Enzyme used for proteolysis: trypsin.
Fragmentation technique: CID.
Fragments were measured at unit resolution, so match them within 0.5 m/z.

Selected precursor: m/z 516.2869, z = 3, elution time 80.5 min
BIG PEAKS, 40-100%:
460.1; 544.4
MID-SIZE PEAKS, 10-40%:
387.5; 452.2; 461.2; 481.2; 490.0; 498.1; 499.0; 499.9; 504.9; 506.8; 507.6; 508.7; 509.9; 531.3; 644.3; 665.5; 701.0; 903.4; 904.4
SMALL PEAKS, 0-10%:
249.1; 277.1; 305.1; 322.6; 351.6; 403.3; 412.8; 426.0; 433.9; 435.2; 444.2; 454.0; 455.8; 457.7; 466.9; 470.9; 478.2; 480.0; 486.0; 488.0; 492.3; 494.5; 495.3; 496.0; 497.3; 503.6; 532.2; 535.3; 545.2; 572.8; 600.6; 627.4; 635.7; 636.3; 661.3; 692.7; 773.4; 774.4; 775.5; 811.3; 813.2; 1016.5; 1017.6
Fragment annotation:
mz,ion
249.1,a(2)
277.1,b(2)
322.6,y(7)++
387.5,y(8)++ or b(7)++
403.3,y(4)
452.2,b(8)++
460.1,y(5)
461.2,y(5) isotope
508.7,b(9)++
531.3,y(6)
532.2,y(6) isotope
544.4,b(10)++
572.8,b(11)++
636.3,y(13)++
644.3,y(7)
661.3,b(6)
665.5,b(13)++
701.0,b(14)++
773.4,y(8)
774.4,b(7)
903.4,b(8)
904.4,b(8) isotope
1016.5,b(9)
Possible sequences:
1. YLAAELLELAGNAAK 0.50
2. YLAAEILELAGNAAK 0.50